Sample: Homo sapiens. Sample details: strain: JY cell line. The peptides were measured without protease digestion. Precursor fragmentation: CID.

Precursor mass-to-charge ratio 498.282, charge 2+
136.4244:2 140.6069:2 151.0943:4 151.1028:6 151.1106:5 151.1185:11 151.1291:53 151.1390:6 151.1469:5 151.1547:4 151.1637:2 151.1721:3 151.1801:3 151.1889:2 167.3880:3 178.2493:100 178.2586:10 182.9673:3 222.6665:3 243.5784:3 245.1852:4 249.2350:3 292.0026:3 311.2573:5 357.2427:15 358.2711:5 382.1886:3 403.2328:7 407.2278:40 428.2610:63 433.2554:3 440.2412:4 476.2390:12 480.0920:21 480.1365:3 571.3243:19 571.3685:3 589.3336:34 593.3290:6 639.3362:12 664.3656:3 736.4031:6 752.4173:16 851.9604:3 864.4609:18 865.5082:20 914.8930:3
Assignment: ALFASVFQL, firm, 99%
Modified residues: none; Chemical formula: C49H74N10O12; Share of listed intensity explained: 23%; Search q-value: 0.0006; Protein match: XK-related protein 4 (XKR4, Q5GH76); Species: Homo sapiens
Peak identities:
| m/z | ion |
|---|---|
| 407.2278 | y3 |
| 589.3336 | b6 |
| 571.3243 | b6-H2O |
| 864.4609 | b8 |
| 403.2328 | b4 |
| 593.3290 | y5 |
| 736.4031 | b7 |
| 664.3656 | y6 |